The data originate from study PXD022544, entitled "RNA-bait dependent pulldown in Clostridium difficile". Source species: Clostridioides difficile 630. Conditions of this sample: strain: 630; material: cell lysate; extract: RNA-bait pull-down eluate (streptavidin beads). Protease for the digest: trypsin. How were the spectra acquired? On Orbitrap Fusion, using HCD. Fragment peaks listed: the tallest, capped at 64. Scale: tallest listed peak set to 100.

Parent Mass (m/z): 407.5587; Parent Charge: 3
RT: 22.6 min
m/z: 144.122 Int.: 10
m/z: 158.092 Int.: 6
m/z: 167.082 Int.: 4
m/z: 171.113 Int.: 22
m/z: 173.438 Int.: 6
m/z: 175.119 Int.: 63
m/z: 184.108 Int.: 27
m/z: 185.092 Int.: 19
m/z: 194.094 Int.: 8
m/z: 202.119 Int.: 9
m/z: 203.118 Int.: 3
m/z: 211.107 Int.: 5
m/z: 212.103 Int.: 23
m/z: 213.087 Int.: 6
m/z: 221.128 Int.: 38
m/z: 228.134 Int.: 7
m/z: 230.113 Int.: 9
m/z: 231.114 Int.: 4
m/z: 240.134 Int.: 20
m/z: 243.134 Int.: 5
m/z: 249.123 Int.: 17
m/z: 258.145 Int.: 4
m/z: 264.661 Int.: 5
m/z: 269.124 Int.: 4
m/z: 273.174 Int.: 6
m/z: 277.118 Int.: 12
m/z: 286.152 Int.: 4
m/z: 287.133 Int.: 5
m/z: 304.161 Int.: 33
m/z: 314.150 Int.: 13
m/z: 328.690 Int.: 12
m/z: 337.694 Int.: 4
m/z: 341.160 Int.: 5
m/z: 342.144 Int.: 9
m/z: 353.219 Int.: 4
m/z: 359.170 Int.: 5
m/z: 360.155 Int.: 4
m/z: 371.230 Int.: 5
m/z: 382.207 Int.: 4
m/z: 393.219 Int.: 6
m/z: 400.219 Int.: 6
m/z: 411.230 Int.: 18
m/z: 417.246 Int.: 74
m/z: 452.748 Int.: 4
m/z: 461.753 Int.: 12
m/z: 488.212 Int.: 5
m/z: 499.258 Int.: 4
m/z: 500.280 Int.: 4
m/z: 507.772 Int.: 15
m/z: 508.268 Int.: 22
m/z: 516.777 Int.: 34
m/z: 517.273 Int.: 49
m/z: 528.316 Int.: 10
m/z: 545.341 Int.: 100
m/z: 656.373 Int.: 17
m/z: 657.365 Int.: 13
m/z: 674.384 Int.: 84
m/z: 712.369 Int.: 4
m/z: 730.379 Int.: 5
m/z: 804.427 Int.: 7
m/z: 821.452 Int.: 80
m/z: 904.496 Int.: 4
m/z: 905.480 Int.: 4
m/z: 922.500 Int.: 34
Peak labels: 158.092 -> y1-NH3; 171.113 -> b2; 175.119 -> y1; 202.119 -> int. QT-CO; 212.103 -> int. QT-H2O; 221.128 -> int. TF-CO; 228.134 -> int. VQ; 230.113 -> int. QT; 231.114 -> int. TF-H2O; 240.134 -> int. EK-H2O; 243.134 -> int. LE; 249.123 -> int. TF; 258.145 -> int. EK; 264.661 -> y4-NH3++; 273.174 -> y4++; 277.118 -> int. FE; 286.152 -> y2-H2O; 287.133 -> y2-NH3; 304.161 -> y2; 328.690 -> y5-H2O++; 337.694 -> y5++; 353.219 -> int. EKL-H2O; 371.230 -> int. EKL; 382.207 -> b4-H2O; 400.219 -> b4; 411.230 -> y6++; 417.246 -> y3; 452.748 -> y7-H2O++; 461.753 -> y7++; 516.777 -> y8-H2O++; 517.273 -> y8-NH3++; 528.316 -> y4-NH3; 545.341 -> y4; 656.373 -> y5-H2O; 674.384 -> y5; 804.427 -> b7; 821.452 -> y6; 904.496 -> y7-H2O; 905.480 -> y7-NH3; 922.500 -> y7
Assignment: AVQTFEKLER (confidence 0.99)
PTMs: none
Molecular formula: C54H89N15O17
Error: -1.5 ppm
Matched intensity: 81%
Backbone bonds with an ion: 8 of 9
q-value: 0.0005
Organism: Clostridioides difficile
Neutral mass: 1219.654 Da
Order not fixed by the main ion series: A1-V2